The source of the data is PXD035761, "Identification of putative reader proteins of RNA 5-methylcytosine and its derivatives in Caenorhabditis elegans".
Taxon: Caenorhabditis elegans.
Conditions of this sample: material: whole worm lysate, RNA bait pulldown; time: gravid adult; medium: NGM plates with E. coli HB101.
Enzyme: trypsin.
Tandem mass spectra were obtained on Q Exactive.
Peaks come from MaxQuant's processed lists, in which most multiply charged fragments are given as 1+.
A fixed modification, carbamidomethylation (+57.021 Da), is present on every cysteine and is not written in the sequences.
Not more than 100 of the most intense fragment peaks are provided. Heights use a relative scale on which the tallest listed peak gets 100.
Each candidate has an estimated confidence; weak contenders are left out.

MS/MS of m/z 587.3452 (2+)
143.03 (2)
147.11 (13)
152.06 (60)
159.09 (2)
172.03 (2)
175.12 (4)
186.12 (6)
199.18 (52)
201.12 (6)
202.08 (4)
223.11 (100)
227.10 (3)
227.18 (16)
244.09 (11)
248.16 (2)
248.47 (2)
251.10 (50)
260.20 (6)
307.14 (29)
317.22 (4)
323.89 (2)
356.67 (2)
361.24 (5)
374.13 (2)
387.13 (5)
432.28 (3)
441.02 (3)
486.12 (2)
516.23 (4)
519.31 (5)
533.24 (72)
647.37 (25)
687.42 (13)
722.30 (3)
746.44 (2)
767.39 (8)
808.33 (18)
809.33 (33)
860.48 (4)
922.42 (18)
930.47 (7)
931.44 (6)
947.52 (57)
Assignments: 147.11 is y1, 199.18 is a2, 227.18 is b2, 248.16 is y2, 361.24 is y3, 432.28 is y4, 519.31 is y5, 647.37 is y7, 746.44 is y8, 860.48 is y9, 947.52 is y10
Proposed sequence: IISNVGASALTK (99%)
Modified residues: none; Precursor mass error: -0.5 ppm; Intensity explained: 27%; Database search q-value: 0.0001; Source protein: DRIM domain-containing protein (utp-20, Q19545); Position in protein: 2375-2386; Species: Caenorhabditis elegans; Neutral mass: 1172.676 Da; Residues whose order the peaks leave open: G6-A7